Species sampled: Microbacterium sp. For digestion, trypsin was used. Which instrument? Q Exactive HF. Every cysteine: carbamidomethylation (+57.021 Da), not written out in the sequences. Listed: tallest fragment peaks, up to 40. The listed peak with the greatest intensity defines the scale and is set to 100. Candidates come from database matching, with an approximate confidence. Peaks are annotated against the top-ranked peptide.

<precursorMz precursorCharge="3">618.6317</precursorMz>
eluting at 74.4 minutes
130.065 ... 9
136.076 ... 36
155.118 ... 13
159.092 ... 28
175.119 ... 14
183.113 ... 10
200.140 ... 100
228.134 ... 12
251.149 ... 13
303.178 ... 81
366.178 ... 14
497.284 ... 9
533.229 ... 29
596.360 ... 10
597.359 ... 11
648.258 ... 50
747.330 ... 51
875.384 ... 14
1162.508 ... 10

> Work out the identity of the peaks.
175.119 is y1; 303.178 is y2; 533.229 is y4; 648.258 is y5; 747.330 is y6; 875.384 is y7; 1162.508 is y9; 228.134 is b2; 200.140 is a2; 366.178 is internal IDH; 159.092 is Imm-W

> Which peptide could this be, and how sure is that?
- NIIDHVTWQVDDDQR: near certain

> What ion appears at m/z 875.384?
The signal at m/z 875.384 is annotated y7: the last 7 residues (QVDDDQR), charge 1+.

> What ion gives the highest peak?
m/z 200.140 represents a2, namely the first 2 residues (NI), charge 1+, minus CO.